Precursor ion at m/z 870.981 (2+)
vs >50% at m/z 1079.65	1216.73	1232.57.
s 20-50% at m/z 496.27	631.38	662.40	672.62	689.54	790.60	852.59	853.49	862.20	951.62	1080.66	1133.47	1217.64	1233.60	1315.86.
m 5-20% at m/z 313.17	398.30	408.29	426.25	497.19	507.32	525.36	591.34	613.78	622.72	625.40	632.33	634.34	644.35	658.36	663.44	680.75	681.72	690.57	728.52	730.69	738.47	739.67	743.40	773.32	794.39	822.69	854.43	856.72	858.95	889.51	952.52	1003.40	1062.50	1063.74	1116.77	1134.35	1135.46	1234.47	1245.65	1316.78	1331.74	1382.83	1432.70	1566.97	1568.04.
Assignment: PGTGIVHQVNLEHLAR (very strong)
Modifications: none
Explained intensity: 59%
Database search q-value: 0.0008
Protein match: Aconitate hydratase (acnA, U1GJL3)
Protein positions: 170-185
Protein's organism: Cutibacterium granulosum
Assigned peaks:
b4: 313.17
a5: 398.30
b5-H2O: 408.29
b5: 426.25
y4: 496.27
y4+i: 497.19
b6-H2O: 507.32
b6: 525.36
y5: 625.40
a7: 634.34
b7-H2O: 644.35
y11^2: 658.36
b7: 662.40
b7+i: 663.44
y6: 738.47
y13^2: 743.40
b8-NH3: 773.32
b8: 790.60
y15^2: 822.69
y7: 852.59
p-H2O^2: 862.20
b9: 889.51
y8: 951.62
y8+i: 952.52
y9: 1079.65
y9+i: 1080.66
b11: 1116.77
y10: 1216.73
y10+i: 1217.64
b12: 1245.65
y11: 1315.86
y11+i: 1316.78
b13: 1382.83
b15: 1566.97
b15+i: 1568.04

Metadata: The biological material was derived from Cutibacterium granulosum DSM 20700. Protein cleavage by trypsin. Fragment spectra were generated by CID and measured on Orbitrap Fusion Lumos. Low-resolution MS/MS; allow 0.5 m/z on fragment masses.